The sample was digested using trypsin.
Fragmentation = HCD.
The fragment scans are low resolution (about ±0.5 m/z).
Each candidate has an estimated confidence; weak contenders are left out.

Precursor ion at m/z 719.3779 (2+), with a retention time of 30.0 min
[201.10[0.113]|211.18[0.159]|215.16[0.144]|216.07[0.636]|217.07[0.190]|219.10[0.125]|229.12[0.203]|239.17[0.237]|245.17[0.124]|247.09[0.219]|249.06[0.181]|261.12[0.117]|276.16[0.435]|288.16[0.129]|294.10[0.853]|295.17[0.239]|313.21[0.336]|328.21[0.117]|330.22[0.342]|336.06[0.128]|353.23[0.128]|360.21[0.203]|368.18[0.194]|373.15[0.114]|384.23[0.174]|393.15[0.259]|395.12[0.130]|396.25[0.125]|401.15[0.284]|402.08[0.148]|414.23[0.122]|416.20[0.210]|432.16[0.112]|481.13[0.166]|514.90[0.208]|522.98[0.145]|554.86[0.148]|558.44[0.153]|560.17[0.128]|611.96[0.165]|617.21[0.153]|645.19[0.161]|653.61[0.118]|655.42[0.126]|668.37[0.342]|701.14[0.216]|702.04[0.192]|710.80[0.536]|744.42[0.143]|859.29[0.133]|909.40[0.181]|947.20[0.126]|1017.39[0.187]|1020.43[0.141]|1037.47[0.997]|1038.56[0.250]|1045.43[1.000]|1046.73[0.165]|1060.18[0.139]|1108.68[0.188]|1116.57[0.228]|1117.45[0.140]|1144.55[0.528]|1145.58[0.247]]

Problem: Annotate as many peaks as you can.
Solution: y2 294.10, y3 393.15, y8 1037.47, y9 1108.68, y9++ 554.86, y10++ 611.96, b2 216.07, b3 330.22, b4 401.15, b9 1045.43, b10 1144.55, y2-H2O 276.16, b5-NH3 481.13, a4 373.15, a10 1116.57, prec-H2O++ 710.80, y8 iso1 1038.56, b10 iso1 1145.58

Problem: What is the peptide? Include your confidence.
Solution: {"TNNAPVRYEVFK": "99%"}